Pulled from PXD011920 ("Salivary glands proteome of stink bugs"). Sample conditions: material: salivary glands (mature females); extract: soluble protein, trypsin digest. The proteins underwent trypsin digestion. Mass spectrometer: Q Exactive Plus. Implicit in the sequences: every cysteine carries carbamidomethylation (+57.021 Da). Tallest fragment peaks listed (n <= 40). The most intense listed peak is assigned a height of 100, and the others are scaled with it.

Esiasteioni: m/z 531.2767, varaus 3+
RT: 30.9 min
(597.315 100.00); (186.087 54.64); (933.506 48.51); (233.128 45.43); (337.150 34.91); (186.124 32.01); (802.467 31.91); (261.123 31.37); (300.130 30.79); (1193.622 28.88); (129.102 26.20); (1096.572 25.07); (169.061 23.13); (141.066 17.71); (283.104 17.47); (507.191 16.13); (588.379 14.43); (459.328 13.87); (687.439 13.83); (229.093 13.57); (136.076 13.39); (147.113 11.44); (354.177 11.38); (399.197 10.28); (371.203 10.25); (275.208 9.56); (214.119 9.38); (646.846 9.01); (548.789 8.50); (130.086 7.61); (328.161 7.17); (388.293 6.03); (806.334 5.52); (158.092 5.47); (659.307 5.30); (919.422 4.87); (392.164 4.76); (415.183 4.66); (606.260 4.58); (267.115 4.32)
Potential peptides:
* ANNVPYMDVEALKK [very high]
Elemental formula: C70H114N18O22S
Calculated mass: 1590.8076 Da
Precursor error: +0.4 ppm
Explained intensity: 87%
Bond coverage: 11 of 13
Observed mass: 1590.808 Da
Order not shown by the fragments: A1-N2, V9-E10
Peak assignments: y1-H2O at 129.102; y1-NH3 at 130.086; imm Y at 136.076; y1 at 147.113; a2 at 158.092; b2-NH3 at 169.061; b2 at 186.087; int(NV-CO) at 186.124; int(NV) at 214.119; int(NN) at 229.093; int(PY-CO) at 233.128; int(PY) at 261.123; y2 at 275.208; b3-NH3 at 283.104; b3 at 300.130; int(NNV) at 328.161; a4 at 371.203; y3 at 388.293; int(PYM) at 392.164; b4 at 399.197; int(DVEA) at 415.183; y4 at 459.328; int(PYMD) at 507.191; y9 2+ at 548.789; y10 2+ at 597.315; int(PYMDV) at 606.260; y11 2+ at 646.846; y6 at 687.439; y7 at 802.467; y8 at 933.506; y9 at 1096.572; y10 at 1193.622